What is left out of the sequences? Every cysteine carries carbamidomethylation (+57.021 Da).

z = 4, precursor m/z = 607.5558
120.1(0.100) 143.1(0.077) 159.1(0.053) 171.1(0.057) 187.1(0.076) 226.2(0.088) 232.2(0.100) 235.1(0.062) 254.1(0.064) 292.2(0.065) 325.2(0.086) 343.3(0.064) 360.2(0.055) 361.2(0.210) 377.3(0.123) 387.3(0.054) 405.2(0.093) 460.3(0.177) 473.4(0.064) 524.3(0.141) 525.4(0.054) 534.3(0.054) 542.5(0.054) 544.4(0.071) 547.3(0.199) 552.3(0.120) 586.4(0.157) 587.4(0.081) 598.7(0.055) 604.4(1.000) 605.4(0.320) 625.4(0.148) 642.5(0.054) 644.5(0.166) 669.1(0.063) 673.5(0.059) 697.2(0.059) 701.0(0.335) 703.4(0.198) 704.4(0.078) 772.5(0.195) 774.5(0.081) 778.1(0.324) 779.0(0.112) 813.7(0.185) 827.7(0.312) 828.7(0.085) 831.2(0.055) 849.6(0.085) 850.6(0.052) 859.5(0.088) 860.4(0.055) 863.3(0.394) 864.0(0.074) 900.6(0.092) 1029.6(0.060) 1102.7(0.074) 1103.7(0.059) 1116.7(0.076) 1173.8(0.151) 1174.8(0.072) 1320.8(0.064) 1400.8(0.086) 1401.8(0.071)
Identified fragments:
mz,ion
120.1,immonium F
232.2,y2+
235.1,b2+
292.2,b3+
325.2,b6++
361.2,y3+
377.3,a4+
405.2,b4+
460.3,y4+
524.3,a5+
534.3,b5-H2O+
547.3,y5+
552.3,b5+
586.4,y6-H2O+
587.4,y6-H2O+ iso1
604.4,y6+
605.4,y6+ iso1
644.5,b11++
701.0,b12++
703.4,y7+
704.4,y7+ iso1
774.5,y8+
778.1,b14++
827.7,b15++
863.3,b16++
1400.8,b12+
1401.8,b12+ iso1
Best candidate: SM(+15.99)GLFPDKEHELPGVAVGSVEGR (confidence 0.99)
Monoisotopic mass: 2426.1900 Da; Precursor neutral mass: 2426.194 Da

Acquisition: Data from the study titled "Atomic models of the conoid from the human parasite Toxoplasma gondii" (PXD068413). The sample analysed here came from Toxoplasma gondii. The proteins underwent trypsin digestion. Mass spectrometer: Orbitrap Eclipse. Fragment m/z values are accurate only to about 0.5.